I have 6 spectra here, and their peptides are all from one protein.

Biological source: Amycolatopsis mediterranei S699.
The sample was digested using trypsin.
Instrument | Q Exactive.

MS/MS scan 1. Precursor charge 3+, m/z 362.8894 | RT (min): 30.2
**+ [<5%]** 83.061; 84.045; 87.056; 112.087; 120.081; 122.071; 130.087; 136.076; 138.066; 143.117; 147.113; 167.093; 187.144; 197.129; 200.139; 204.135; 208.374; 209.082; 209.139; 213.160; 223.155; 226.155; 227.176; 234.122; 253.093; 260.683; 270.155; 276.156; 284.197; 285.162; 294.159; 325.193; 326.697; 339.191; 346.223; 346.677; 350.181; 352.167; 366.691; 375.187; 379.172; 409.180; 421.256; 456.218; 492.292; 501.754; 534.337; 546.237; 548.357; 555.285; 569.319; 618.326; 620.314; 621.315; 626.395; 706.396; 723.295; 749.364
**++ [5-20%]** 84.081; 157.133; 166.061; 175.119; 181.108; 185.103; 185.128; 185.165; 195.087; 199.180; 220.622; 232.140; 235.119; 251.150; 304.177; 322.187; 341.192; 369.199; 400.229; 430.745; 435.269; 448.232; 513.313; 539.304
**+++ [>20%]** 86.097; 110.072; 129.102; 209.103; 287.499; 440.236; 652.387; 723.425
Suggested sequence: LLHALVAHGR
Est. probability: 0.99
Peak identities: 86.097 immonium L/I; 110.072 immonium H; 209.103 internal HA; 440.236 y4; 287.499 y8³⁺; 652.387 y6; 723.425 y7; 369.199 y3; 199.180 a2; 539.304 y5; 232.140 y2; 185.103 y3²⁺; 430.745 y8²⁺; 322.187 internal LHA; 181.108 internal HA-CO; 195.087 internal HG; 175.119 y1; 157.133 internal AL-CO; 435.269 b4; 251.150 internal LH; 220.622 y4²⁺; 185.165 internal LV-CO; 185.128 internal AL; 548.357 b5; 421.256 internal HALV; 213.160 internal LV; 270.155 y5²⁺; 325.193 y9³⁺; 223.155 internal LH-CO; 167.093 internal HG-CO; 284.197 internal ALV; 227.176 b2; 706.396 y7-NH3; 326.697 y6²⁺; 112.087 immonium R-NH3; 346.223 b3-H2O
Further peaks fit a co-eluting peptide: TKPHVNIGTIGHVDHGK, charge 5, m/z 362.80; its peaks: 147.113 y1; 204.135 y2; 341.192 y3; 456.218 y4; 555.285 y5; 749.364 y7

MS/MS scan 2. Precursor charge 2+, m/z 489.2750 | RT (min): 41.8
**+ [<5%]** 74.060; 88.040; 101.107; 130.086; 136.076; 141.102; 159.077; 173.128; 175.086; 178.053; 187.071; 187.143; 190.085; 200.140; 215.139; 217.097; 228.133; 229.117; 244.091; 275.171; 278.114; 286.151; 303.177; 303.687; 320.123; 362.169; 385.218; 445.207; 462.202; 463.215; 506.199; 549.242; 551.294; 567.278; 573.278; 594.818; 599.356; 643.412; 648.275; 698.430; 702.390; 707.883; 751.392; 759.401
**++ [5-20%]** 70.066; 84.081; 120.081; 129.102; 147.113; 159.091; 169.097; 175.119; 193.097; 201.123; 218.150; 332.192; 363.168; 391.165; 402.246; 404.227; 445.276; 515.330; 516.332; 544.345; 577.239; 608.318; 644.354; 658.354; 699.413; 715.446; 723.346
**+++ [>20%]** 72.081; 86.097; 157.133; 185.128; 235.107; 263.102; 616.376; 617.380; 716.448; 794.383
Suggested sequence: DFVTLVQR
Est. probability: 0.99
Peak identities: 86.097 immonium L/I; 235.107 a2; 72.081 immonium V; 263.102 b2; 616.376 y5; 715.446 y6; 120.081 immonium F; 515.330 y4; 402.246 y3; 175.119 y1; 286.151 y2-NH3; 303.177 y2; 385.218 y3-NH3; 599.356 y5-NH3; 362.169 b3; 445.207 b4-H2O; 463.215 b4; 88.040 a1; 74.060 immonium T
Further peaks fit a co-eluting peptide: AIADGFWAK, charge 2, m/z 489.76; its peaks: 147.113 y1; 185.128 b2; 218.150 y2; 404.227 y3; 551.294 y4; 608.318 y5; 723.346 y6; 794.383 y7

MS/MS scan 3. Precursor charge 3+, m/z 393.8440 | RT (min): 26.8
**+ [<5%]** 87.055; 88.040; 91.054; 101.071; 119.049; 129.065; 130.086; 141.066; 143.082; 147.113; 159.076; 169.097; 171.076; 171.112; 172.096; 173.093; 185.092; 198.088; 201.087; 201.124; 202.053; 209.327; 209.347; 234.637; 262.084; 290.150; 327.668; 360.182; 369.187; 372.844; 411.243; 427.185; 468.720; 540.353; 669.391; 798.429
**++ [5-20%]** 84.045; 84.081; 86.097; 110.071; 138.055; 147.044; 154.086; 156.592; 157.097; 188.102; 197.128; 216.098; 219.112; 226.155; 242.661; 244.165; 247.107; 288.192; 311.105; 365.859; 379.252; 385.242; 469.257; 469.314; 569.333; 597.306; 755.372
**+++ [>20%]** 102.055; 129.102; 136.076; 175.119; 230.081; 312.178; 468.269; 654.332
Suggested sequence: YM[+15.9949]NTGEGVHR
Est. probability: 0.99
Peak identities: 136.076 immonium Y; 175.119 y1; 468.269 y4; 312.178 y2; 654.332 y6; 129.102 internal GV-CO; 102.055 immonium E; 84.045 immonium E-H2O; 597.306 y5; 110.071 immonium H; 157.097 internal GV; 247.107 b2-CH4SO; 156.592 y2²⁺; 216.098 internal NT; 755.372 y7; 188.102 internal NT-CO; 311.105 b2; 411.243 y3; 369.187 y7-H2O²⁺; 234.637 y4²⁺; 159.076 internal TG; 262.084 internal M[+15.9949]N; 327.668 y6²⁺; 198.088 internal NT-H2O; 290.150 y5-H2O²⁺; 141.066 internal TG-H2O; 87.055 immonium N

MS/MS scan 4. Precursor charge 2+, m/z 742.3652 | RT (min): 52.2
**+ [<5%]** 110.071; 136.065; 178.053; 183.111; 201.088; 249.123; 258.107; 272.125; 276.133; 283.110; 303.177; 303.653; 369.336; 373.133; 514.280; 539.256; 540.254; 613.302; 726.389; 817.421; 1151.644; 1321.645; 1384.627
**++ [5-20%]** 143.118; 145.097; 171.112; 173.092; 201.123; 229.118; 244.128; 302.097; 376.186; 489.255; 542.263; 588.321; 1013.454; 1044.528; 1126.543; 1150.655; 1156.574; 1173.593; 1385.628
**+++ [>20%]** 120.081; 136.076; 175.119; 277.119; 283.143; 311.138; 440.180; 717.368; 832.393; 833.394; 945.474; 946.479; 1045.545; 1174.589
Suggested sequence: YFEVIDEVWQR
Est. probability: 0.99
Peak identities: 283.143 a2; 136.076 immonium Y; 311.138 b2; 440.180 b3; 120.081 immonium F; 945.474 y7; 832.393 y6; 717.368 y5; 175.119 y1; 277.119 internal FE; 1173.593 y9; 489.255 y3; 229.118 internal EV; 201.123 internal EV-CO; 588.321 y4; 1156.574 y9-NH3; 376.186 internal FEV; 303.177 y2; 539.256 b4; 249.123 internal FE-CO
Further peaks fit a co-eluting peptide: VADDAAEAVEELGDDLAHETR, charge 3, m/z 742.68; its peaks: 171.112 b2; 613.302 y5; 726.389 y6; 1126.543 y10; 1384.627 y12

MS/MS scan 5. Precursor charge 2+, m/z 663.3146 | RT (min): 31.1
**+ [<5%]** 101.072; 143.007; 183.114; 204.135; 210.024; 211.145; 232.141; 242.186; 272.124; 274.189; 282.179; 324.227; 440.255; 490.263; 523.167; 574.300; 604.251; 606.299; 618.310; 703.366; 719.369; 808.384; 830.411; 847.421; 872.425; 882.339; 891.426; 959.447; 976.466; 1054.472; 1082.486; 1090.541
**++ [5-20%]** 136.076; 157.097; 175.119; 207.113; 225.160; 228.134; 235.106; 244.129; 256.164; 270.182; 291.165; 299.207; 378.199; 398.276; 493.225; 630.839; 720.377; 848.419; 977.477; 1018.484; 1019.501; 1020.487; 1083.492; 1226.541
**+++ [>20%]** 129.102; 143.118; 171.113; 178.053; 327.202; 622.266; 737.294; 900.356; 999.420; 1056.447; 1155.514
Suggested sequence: VAVGVYDEDSSGK
Est. probability: 0.99
Peak identities: 900.356 y8; 1056.447 y10; 171.113 b2; 129.102 y1-H2O; 143.118 a2; 327.202 b4; 737.294 y7; 1155.514 y11; 622.266 y6; 999.420 y9; 378.199 y4; 136.076 immonium Y; 256.164 internal VGV; 299.207 a4; 493.225 y5; 228.134 internal AVG; 291.165 y3; 157.097 internal VG; 1226.541 y12; 270.182 b3; 204.135 y2; 882.339 y8-H2O; 242.186 a3; 604.251 y6-H2O; 523.167 internal YDED

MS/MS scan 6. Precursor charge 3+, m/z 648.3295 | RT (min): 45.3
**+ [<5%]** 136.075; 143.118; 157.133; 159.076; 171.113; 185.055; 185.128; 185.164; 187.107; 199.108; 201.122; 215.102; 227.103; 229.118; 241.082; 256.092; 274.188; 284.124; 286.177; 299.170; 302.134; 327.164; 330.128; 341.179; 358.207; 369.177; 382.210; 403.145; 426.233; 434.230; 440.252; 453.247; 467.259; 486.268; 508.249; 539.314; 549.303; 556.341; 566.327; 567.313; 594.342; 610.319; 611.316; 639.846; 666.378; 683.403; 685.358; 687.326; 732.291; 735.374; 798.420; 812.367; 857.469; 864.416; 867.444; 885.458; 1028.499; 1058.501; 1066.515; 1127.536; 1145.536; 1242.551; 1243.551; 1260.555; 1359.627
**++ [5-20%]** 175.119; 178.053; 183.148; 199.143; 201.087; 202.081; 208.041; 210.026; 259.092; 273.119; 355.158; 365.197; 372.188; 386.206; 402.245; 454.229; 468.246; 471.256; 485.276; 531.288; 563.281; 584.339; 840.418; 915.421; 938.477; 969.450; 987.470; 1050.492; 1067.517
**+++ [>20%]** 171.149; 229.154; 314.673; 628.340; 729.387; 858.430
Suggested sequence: VVSNAIVDSAEETPEGAVR
Est. probability: 0.99
Peak identities: 628.340 y6; 314.673 y6²⁺; 729.387 y7; 171.149 a2; 858.430 y8; 402.245 y4; 273.119 internal SNA; 471.256 b5; 584.339 b6; 199.143 b2; 987.470 y9; 1067.517 b11-H2O; 175.119 y1; 531.288 y5; 372.188 internal VSNA; 355.158 internal PEGA; 365.197 y7²⁺; 969.450 y9-H2O; 840.418 y8-H2O; 202.081 internal SN; 201.087 internal AE; 938.477 b10-H2O; 259.092 internal EE; 454.229 b5-NH3; 611.316 y6-NH3; 284.124 internal PEG; 566.327 b6-H2O; 567.313 b6-NH3; 857.469 a9; 1260.555 y12; 199.108 internal TP; 241.082 internal EE-H2O; 157.133 internal AI-CO; 185.128 internal AI; 867.444 b9-H2O; 227.103 internal PE; 1243.551 y12-NH3; 1058.501 y10; 683.403 b7; 403.145 internal DSAE; 299.170 internal NAI; 885.458 b9; 159.076 internal SA; 274.188 y2; 382.210 b4-H2O; 864.416 y17-NH3²⁺; 143.118 internal AV-CO; 666.378 b7-NH3; 1242.551 y12-H2O; 171.113 internal AV; 610.319 y6-H2O; 798.420 b8; 302.134 internal VDS; 1127.536 y11-H2O; 1359.627 y13; 556.341 a6; 1145.536 y11; 453.247 b5-H2O; 215.102 internal VD; 187.107 internal VS; 330.128 internal AEE; 286.177 b3

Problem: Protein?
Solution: Aminopeptidase N (RAM_34975, A0A9R0P384).

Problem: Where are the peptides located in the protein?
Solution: YMNTGEGVHR (107-116), VVSNAIVDSAEETPEGAVR (164-182), VAVGVYDEDSSGK (493-505), DFVTLVQR (590-597), LLHALVAHGR (697-706), YFEVIDEVWQR (782-792).

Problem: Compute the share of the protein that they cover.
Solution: Coverage = 71/855 residues = 8%.